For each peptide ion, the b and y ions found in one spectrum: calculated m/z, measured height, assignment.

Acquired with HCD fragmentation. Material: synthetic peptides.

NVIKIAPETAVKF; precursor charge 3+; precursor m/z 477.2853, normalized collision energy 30
```text
166.09,490 <y_1>
214.12,320 <b_2>
232.65,10 <y_4 2+>
283.17,80 <y_5 2+>
294.18,659 <y_2>
320.21,20 <b_6 2+>
327.20,240 <b_3>
368.74,100 <b_7 2+>
393.25,260 <y_3>
396.22,450 <y_7 2+>
433.26,60 <b_8 2+>
455.30,90 <b_4>
464.29,310 <y_4>
519.30,20 <b_10 2+>
552.33,180 <y_10 2+>
565.33,559 <y_5>
568.38,290 <b_5>
608.87,100 <y_11 2+>
632.88,20 <b_12 2+>
639.42,999 <b_6>
694.38,150 <y_6>
791.43,220 <y_7>
862.47,90 <y_8>
865.51,110 <b_8>
975.55,140 <y_9>
```

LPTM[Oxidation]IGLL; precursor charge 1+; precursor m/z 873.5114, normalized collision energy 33
```text
211.14,110 <b_2>
245.19,20 <y_2>
302.21,30 <y_3>
312.19,210 <b_3>
415.29,30 <y_4>
459.23,999 <b_4>
562.33,40 <y_5>
572.31,220 <b_5>
629.33,340 <b_6>
742.42,140 <b_7>
760.43,130 <y_7>
```

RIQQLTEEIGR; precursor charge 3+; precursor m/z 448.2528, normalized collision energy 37
```text
175.12,290 <y_1>
199.63,40 <b_3 2+>
232.14,300 <y_2>
263.66,50 <b_4 2+>
270.19,380 <b_2>
345.22,380 <y_3>
398.25,699 <b_3>
474.27,450 <y_4>
526.31,999 <b_4>
603.31,549 <y_5>
639.39,220 <b_5>
704.36,619 <y_6>
817.44,40 <y_7>
869.48,30 <b_7>
```

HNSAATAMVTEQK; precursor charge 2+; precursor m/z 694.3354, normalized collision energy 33
```text
147.11,220 <y_1>
252.11,999 <b_2>
275.17,250 <y_2>
327.15,40 <b_7 2+>
339.14,130 <b_3>
392.67,90 <b_8 2+>
404.21,80 <y_3>
410.18,150 <b_4>
481.22,180 <b_5>
492.73,70 <b_10 2+>
505.26,420 <y_4>
582.26,90 <b_6>
604.33,150 <y_5>
653.30,230 <b_7>
735.37,120 <y_6>
784.34,310 <b_8>
806.41,120 <y_7>
883.41,200 <b_9>
907.46,200 <y_8>
978.49,240 <y_9>
984.46,70 <b_10>
1049.53,160 <y_10>
1113.50,130 <b_11>
1136.56,480 <y_11>
1241.56,50 <b_12>
1250.60,360 <y_12>
```

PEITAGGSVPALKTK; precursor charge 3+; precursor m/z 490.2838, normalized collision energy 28
```text
147.11,10 <y_1>
227.10,80 <b_2>
248.16,20 <y_2>
329.22,799 <y_6 2+>
340.19,70 <b_3>
376.26,30 <y_3>
378.75,20 <y_7 2+>
441.23,30 <b_4>
479.29,10 <y_10 2+>
489.34,60 <y_4>
512.27,40 <b_5>
514.81,20 <y_11 2+>
560.38,90 <y_5>
565.33,40 <y_12 2+>
569.29,20 <b_6>
621.87,50 <y_13 2+>
626.31,60 <b_7>
657.43,999 <y_6>
686.40,20 <y_14 2+>
713.35,230 <b_8>
756.50,20 <y_7>
812.41,20 <b_9>
957.57,10 <y_10>
```

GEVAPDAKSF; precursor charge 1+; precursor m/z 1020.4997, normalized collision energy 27
```text
187.07,30 <b_2>
286.14,150 <b_3>
357.18,130 <b_4>
381.21,190 <y_3>
452.25,250 <y_4>
454.23,50 <b_5>
567.28,20 <y_5>
569.26,50 <b_6>
640.29,290 <b_7>
664.33,999 <y_6>
735.37,240 <y_7>
768.39,110 <b_8>
834.44,90 <y_8>
855.42,290 <b_9>
```

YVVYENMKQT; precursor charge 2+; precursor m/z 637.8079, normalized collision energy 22
```text
120.07,70 <y_1>
248.12,100 <y_2>
263.14,999 <b_2>
362.21,330 <b_3>
376.22,100 <y_3>
457.21,10 <y_7 2+>
506.74,160 <y_8 2+>
507.26,70 <y_4>
525.27,50 <b_4>
556.28,20 <y_9 2+>
578.28,140 <b_9 2+>
621.30,220 <y_5>
654.31,60 <b_5>
750.35,220 <y_6>
768.36,20 <b_6>
899.40,70 <b_7>
913.41,609 <y_7>
1012.48,859 <y_8>
1027.49,130 <b_8>
1111.55,50 <y_9>
1155.55,70 <b_9>
```

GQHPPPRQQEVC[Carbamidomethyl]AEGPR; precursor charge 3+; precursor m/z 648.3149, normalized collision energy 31
```text
175.12,10 <y_1>
186.09,20 <b_2>
323.15,150 <b_3>
329.19,30 <y_3>
689.30,10 <y_6>
713.85,30 <y_12 2+>
762.37,160 <y_13 2+>
788.37,10 <y_7>
810.90,999 <y_14 2+>
879.43,80 <y_15 2+>
```

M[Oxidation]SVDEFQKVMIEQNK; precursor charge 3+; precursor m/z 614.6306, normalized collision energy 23
```text
235.07,294 <b_2>
334.14,235 <b_3>
389.21,59 <y_3>
491.22,176 <b_8 2+>
518.26,353 <y_4>
540.76,176 <b_9 2+>
606.28,235 <b_10 2+>
631.34,529 <y_5>
632.84,353 <y_10 2+>
697.36,294 <y_11 2+>
754.87,999 <y_12 2+>
762.38,705 <y_6>
804.41,823 <y_13 2+>
847.92,529 <y_14 2+>
861.45,294 <y_7>
981.43,59 <b_8>
```